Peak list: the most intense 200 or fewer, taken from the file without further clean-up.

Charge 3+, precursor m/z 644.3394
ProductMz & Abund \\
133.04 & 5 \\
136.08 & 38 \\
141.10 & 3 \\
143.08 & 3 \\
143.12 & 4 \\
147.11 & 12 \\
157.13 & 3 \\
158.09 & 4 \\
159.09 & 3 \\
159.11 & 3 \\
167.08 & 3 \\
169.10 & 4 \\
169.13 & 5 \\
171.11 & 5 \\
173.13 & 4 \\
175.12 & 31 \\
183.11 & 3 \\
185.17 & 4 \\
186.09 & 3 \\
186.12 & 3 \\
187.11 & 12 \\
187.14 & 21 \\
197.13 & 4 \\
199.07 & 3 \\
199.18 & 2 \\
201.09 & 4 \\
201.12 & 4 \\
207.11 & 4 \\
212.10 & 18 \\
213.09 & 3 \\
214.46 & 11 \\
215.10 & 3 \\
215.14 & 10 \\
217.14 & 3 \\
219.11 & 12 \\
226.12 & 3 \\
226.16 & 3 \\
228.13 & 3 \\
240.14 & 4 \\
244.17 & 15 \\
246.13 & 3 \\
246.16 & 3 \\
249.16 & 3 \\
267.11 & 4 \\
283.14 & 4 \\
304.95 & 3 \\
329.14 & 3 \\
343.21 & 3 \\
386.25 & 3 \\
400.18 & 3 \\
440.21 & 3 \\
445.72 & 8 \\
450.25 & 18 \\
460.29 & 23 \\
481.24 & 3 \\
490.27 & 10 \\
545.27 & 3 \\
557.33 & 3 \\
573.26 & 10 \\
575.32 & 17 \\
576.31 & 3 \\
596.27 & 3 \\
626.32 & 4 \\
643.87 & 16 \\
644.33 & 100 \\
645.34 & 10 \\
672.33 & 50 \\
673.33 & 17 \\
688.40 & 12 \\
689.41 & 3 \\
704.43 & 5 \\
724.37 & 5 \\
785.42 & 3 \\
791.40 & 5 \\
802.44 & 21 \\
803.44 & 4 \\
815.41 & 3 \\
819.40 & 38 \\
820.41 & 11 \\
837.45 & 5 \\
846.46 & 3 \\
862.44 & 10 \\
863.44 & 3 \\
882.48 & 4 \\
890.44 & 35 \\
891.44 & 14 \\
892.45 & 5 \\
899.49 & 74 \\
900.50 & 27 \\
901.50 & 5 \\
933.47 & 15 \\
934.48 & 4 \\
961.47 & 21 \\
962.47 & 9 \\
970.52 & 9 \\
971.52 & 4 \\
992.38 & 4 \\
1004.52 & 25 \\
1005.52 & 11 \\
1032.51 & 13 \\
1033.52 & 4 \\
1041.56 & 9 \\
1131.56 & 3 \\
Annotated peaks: 644.33 a6, 899.49 y8, 672.33 b6, 819.40 b7, 890.44 b8, 175.12 y1, 900.50 y8 M+1, 1004.52 a10, 460.29 y4, 961.47 b9, 802.44 y7, 187.14 int TI-CO, 212.10 int PN, 450.25 y8 2+, 673.33 b6 M+1, 575.32 y5, 933.47 a9, 891.44 b8 M+1, 1032.51 b10, 688.40 y6, 219.11 int FA, 1005.52 a10 M+1, 820.41 b7 M+1, 645.34 a6 M+1, 862.44 a8, 215.14 int TI, 1041.56 y10, 970.52 y9, 962.47 b9 M+1, 445.72 b8 2+, 901.50 y8 M+2, 892.45 b8 M+2, 971.52 y9 M+1, 1033.52 b10 M+1, 240.14 int AAP, 934.48 a9 M+1, 158.09 y1-NH3, 283.14 int APN, 169.10 int AP, 197.13 int TI-H2O, 882.48 y8-NH3, 481.24 b9 2+, 440.21 int PNLD, 141.10 int AP-CO, 576.31 y5 M+1, 246.16 y2, 863.44 a8 M+1, 785.42 y7-NH3, 228.13 int NL, 143.08 int AA
Call: RLESGEFAAAPNLDTIAR
Posterior probability: 99%
Elemental formula: C83H135N25O28 | Precursor mass error: +2.9 ppm | Share of listed intensity explained: 73% | Bonds covered: 11 of 17 | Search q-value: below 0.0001 | Protein match: Nuclear pore complex protein Nup85 (DPMN_026469, A0A9D4LR74) | Location: 257-274 | Taxon: Dreissena polymorpha | Precursor neutral mass: 1929.996 Da

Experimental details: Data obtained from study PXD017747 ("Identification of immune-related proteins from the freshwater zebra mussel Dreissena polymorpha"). The biological source of the sample is Dreissena polymorpha. Proteolytic enzyme: trypsin. The instrument used was Q Exactive HF.